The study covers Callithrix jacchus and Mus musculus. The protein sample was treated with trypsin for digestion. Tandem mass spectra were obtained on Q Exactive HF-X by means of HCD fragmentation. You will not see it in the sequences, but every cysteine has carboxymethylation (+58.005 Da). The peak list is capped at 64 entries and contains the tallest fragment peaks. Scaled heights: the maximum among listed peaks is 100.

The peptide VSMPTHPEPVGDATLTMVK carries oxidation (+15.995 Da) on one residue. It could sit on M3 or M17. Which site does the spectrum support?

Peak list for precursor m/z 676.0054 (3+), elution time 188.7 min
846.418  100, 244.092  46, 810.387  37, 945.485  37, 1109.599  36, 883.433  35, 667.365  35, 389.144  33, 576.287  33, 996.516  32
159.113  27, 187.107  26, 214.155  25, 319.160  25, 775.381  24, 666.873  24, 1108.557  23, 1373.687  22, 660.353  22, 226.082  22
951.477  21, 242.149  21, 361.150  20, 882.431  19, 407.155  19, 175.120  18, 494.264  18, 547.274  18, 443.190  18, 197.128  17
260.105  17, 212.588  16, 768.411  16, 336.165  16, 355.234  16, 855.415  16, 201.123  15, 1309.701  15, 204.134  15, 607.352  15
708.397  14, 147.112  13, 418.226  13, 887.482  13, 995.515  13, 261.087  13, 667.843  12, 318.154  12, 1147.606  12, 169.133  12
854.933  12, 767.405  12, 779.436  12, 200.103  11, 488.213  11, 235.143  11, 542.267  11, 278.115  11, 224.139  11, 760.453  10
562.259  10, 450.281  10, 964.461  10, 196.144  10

With the modification at M17, the peptide reads VSMPTHPEPVGDATLTM[Oxidation]VK. Putting the modification on M17 matches y4 at 494.264, y9 at 951.477 and y13 at 1373.687; putting it on M3 does not.

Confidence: 0.99
Fragment assignments:
ion	m/z
y1 +K	147.11
y4 +TM[Oxidation]V	494.26
y5 +L	607.35
y6 +T	708.40
y7 +A	779.44
y9 +GD	951.48
y11 +PV	1147.61
y13 +PE	1373.69
y16(2+) +PTH	854.93
b2 +VS	187.11
b3 +M	318.15
y9-CH4SO	887.48
y13-CH4SO	1309.70
y16-NH3(2+)	846.42
a2	159.11
GDA internal	244.09
PTH internal	336.17
PTHPE internal	562.26